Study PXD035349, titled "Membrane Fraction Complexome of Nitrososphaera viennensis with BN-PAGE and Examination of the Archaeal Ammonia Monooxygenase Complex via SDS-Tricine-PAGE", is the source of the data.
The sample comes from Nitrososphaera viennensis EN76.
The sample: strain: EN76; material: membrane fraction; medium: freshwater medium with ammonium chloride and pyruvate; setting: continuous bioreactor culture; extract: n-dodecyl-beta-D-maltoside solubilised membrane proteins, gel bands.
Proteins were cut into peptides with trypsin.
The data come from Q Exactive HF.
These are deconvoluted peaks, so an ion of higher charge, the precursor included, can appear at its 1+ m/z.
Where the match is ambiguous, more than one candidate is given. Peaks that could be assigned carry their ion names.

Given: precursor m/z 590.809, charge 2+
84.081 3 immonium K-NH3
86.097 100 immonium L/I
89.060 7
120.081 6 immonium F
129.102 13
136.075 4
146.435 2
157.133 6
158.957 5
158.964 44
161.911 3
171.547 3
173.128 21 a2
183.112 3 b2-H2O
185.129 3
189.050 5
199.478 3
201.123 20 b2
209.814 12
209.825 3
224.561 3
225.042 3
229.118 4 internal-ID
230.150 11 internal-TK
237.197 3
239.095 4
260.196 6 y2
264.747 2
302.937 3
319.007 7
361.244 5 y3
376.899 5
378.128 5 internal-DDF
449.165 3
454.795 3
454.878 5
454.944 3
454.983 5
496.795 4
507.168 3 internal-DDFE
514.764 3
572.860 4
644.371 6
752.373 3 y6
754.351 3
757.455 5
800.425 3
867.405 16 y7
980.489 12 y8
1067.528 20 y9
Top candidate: ISIDDFETKL, probability 99%
Modifications: none
Elemental formula: C53H85N11O19
Matched intensity: 56%
Bonds covered: 6 of 9
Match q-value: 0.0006
Protein's organism: Nitrososphaera viennensis
Neutral mass: 1179.603 Da
Residues whose order the peaks leave open: D5-E7, K9-L10